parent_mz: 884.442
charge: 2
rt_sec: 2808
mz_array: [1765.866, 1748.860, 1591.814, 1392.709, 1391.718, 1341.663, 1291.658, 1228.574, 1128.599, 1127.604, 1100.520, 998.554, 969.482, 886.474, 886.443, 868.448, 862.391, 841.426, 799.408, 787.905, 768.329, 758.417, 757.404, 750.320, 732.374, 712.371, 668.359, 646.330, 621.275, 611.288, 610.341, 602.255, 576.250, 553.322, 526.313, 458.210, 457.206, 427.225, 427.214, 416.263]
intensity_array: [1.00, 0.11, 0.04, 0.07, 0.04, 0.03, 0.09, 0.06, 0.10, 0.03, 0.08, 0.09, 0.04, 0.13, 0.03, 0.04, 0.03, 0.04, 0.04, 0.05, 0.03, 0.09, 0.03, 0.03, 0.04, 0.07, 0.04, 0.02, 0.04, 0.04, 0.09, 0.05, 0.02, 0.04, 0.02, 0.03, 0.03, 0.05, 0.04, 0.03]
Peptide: SPLELQMQEGEHTIR (99%)
Molecular formula: C74H122N22O26S
Calculated mass: 1766.8621 Da
Matched intensity: 16%
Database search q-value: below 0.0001
Source protein: GRB2-associated and regulator of MAPK protein 1 (GAREM1, Q9H706)
Precursor neutral mass: 1766.869 Da
Stretches of unproven order: S1-E4, G10-E11, H12-R15
Peaks accounted for: b(4) (427.214); y(4) (526.313); b(6) (668.359); y(6) (712.371); b(7) (799.408); y(7) (841.426); y(8) (969.482); y(9) (1100.520); y(10) (1228.574); y(11) (1341.663)

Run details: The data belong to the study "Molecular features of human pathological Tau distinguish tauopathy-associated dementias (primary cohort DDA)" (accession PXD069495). Taxonomy: Homo sapiens. Peptides were produced with trypsin as the protease. For these measurements the instrument was timsTOF Pro.